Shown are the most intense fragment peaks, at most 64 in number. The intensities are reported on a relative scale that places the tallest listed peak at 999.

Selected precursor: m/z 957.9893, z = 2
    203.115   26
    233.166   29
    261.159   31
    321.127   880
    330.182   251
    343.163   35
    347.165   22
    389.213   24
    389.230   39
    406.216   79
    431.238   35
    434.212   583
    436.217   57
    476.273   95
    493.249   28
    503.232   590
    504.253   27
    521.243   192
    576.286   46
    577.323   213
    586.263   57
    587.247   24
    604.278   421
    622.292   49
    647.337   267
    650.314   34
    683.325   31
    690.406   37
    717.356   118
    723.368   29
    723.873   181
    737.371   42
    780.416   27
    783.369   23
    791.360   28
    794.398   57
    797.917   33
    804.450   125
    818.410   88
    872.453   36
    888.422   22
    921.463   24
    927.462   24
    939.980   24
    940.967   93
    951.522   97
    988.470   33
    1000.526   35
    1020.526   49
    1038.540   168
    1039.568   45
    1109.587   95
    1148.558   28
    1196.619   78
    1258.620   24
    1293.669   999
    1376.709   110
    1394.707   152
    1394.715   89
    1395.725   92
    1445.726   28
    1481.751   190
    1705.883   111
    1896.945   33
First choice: [Acetyl]-MFLSTPSASFNLTSIEK (confidence 90%)
Intensity explained: 74% | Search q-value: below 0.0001 | Neutral mass: 1913.964 Da | Order not fixed by the main ion series: M1-F2, S14-K17
Peaks accounted for:
y12 1293.67
b2 321.13
b4-H2O 503.23
b3 434.21
b5-H2O 604.28
y12^2 647.34
y5 577.32
b4 521.24
y14 1481.75
y9 1038.54
y7 804.45
y13-H2O 1376.71
y8 951.52
y4 476.27
y10 1109.59
y13 isotope 1395.73
y13 1394.72
a3 406.22
y11 1196.62
y9-H2O 1020.53
b5 622.29
y6 690.41
PSAS internal 343.16
y15^2 797.92
FL internal 261.16
FL-CO internal 233.17
a4 493.25

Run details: The sample originates from Adineta vaga. Recorded for this sample: material: whole animal soluble protein extract. Peptides were generated by digestion with trypsin. Measured on timsTOF Pro.